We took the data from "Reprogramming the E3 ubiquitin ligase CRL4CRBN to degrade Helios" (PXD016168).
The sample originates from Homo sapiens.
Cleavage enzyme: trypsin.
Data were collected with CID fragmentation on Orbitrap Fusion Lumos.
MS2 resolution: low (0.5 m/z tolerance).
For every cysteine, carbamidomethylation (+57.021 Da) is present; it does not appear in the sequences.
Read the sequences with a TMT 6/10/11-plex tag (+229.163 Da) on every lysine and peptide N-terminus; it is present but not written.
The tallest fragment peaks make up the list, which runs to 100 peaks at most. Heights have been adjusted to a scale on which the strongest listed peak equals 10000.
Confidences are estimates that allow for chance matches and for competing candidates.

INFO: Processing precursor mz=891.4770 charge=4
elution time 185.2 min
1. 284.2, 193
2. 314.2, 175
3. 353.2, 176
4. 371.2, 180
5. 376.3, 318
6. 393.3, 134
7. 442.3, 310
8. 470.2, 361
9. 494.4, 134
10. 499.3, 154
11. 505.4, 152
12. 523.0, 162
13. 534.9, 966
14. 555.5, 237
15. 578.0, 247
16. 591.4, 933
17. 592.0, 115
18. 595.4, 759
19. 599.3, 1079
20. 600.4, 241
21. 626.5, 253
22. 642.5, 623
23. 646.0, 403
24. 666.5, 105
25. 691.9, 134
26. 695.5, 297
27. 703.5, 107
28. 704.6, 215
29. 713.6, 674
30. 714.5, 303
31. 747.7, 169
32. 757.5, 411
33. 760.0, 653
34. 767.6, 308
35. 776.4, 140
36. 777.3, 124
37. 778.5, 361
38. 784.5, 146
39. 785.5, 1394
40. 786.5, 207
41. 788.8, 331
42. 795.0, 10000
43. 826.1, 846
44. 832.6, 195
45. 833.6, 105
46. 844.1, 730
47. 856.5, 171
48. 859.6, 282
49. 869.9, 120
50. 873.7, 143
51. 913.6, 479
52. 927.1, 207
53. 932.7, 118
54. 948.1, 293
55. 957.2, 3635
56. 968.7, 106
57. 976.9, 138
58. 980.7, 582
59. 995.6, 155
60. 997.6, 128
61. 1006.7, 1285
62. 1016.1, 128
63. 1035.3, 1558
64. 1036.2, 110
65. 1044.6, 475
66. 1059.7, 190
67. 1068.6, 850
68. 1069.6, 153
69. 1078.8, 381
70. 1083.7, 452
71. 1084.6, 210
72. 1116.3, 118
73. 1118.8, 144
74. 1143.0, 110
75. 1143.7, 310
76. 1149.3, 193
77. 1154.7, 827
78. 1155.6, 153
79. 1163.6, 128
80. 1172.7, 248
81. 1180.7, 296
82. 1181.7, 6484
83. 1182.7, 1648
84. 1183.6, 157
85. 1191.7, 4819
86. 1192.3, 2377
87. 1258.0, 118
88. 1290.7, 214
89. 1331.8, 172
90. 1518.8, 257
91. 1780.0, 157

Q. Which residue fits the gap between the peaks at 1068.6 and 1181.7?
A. Peak-to-peak difference 113.1; matches leucine or isoleucine (L/I), residue mass 113.1.

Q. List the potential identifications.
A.
1) ELQNAPDAIPESGVEPPALDTAWVEATRK [0.99]

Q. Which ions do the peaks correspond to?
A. 376.3 y_1 +K | 704.6 y_4 +ATR | 1290.7 y_9 | 646.0 y_9(2+) | 1518.8 y_11 +LD | 760.0 y_11(2+) | 844.1 y_13(2+) +PA | 957.2 y_15(2+) +EP | 1006.7 y_16(2+) +V | 1035.3 y_17(2+) +G | 1078.8 y_18(2+) +S | 1191.7 y_20(2+) +PE | 795.0 y_20(3+) | 927.1 y_24(3+) | 785.5 b_5 | 1068.6 b_8 +PDA | 534.9 b_8(2+) | 1181.7 b_9 +I | 591.4 b_9(2+) | 826.1 b_14(2+) | 1172.7 y_8-NH3 | 948.1 y_15-H2O(2+) | 767.6 b_5-H2O | 980.7 b_7-NH3 | 757.5 a_5 | 786.5 b_5+i | 1069.6 b_8+i | 1182.7 b_9+i

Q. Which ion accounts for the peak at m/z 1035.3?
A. mz=1035.3; ion=y_17(2+); description=the last 17 residues (GVEPPALDTAWVEATRK), charge 2+

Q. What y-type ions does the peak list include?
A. y1, y4, y9, y11, y13, y15, y16, y17, y18, y20 and y24.

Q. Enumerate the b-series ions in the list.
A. b5, b8, b9 and b14.